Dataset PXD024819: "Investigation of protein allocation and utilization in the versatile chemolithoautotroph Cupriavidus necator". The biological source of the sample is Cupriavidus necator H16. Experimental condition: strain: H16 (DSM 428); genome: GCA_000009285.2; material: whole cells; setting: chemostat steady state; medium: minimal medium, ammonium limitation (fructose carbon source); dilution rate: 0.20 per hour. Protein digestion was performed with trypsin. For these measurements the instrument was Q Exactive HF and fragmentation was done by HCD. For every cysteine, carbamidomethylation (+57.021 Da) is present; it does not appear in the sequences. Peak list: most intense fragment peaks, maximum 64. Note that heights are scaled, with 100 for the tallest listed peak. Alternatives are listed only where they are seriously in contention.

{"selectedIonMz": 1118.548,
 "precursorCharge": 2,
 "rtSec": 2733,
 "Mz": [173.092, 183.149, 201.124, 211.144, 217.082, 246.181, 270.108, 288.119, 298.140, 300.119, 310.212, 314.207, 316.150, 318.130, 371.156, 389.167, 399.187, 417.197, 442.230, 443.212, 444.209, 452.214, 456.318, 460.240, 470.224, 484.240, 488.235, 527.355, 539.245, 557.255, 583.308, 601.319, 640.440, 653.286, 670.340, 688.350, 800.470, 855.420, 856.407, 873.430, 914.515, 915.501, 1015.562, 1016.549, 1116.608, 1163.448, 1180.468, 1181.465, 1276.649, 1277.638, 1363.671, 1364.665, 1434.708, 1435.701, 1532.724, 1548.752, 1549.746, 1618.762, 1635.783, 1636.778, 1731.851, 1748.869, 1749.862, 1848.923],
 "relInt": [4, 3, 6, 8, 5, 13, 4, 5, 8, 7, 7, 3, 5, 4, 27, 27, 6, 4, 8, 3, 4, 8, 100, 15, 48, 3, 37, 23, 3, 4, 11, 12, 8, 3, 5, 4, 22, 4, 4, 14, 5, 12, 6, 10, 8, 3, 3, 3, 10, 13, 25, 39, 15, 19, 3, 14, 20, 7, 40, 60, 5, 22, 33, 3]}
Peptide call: ATDTVISNASCTTNCLAPLVK
Confidence in the match: very high, 99%
Other candidates: none
Mods: only the fixed ones
Calculated mass: 2235.0875 Da
Cleavages seen: 17 of 20
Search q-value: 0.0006
Observed mass: 2235.081 Da
Annotation: b2 = 173.092, int. PL-28 = 183.149, int. TV = 201.124, int. PL = 211.144, int. TD = 217.082, y2 = 246.181, b3-18 = 270.108, b3 = 288.119, int. DTV-18 = 298.140, int. TDT-18 = 300.119, int. PLV = 310.212, int. TVI = 314.207, int. DTV = 316.150, int. TDT = 318.130, b4-18 = 371.156, b4 = 389.167, int. TDTV = 417.197, y4 = 456.318, a5 = 460.240, b5-18 = 470.224, b5 = 488.235, y5 = 527.355, b6-18 = 583.308, b6 = 601.319, y6 = 640.440, b7-18 = 670.340, b7 = 688.350, y7 = 800.470, b9-18 = 855.420, b9-17 = 856.407, b9 = 873.430, y8 = 914.515, y9 = 1015.562, y10 = 1116.608, y11 = 1276.649, y12 = 1363.671, y12 13C = 1364.665, y13 = 1434.708, y13 13C = 1435.701, y14 = 1548.752, y14 13C = 1549.746, y15-17 = 1618.762, y15 = 1635.783, y15 13C = 1636.778, y16-17 = 1731.851, y16 = 1748.869, y16 13C = 1749.862